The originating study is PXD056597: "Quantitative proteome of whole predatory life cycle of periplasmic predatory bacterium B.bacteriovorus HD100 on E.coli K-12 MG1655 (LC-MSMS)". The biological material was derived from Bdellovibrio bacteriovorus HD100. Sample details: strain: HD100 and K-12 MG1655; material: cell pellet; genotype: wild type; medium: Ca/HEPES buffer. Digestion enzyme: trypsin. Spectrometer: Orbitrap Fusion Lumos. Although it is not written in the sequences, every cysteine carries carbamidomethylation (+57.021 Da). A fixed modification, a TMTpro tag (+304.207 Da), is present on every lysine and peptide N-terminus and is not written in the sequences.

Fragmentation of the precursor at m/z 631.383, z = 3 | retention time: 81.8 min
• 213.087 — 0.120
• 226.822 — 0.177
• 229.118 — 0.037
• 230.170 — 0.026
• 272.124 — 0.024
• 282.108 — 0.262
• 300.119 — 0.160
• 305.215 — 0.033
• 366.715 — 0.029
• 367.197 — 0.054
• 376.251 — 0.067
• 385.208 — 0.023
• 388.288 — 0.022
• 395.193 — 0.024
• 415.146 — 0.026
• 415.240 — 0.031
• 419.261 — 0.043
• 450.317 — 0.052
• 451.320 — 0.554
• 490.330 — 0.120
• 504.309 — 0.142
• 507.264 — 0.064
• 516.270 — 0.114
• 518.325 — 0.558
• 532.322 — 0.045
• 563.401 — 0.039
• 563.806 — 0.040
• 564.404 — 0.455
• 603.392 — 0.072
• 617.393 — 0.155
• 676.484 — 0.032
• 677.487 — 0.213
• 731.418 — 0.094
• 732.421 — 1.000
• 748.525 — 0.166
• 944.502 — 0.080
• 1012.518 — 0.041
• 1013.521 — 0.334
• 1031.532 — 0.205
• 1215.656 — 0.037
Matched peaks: 451.320 (y1 +K) | 564.404 (y2 +L) | 677.487 (y3 +L) | 748.525 (y4 +A) | 376.251 (b1 +A) | 504.309 (b2 +Q) | 617.393 (b3 +L) | 732.421 (b4 +D) | 944.502 (b6 +PD) | 1031.532 (b7 +S) | 1215.656 (b9 +IA) | 1013.521 (b7-H2O) | 213.087 (internal-DP) | 229.118 (internal-LD) | 282.108 (internal-PDS-H2O) | 300.119 (internal-PDS) | 415.146 (internal-DPDS) | 305.215 (intact tag)
Call: AQLDPDSIALLK - very strong
Elemental formula: C73[13C]14H148N16[15N]4O25
Calculated mass: 1891.1276 Da
Matched intensity: 70%
Source protein: Uncharacterized protein (Bd2383, Q6MKK5)
Position in protein: 135-146
Organism: Bdellovibrio bacteriovorus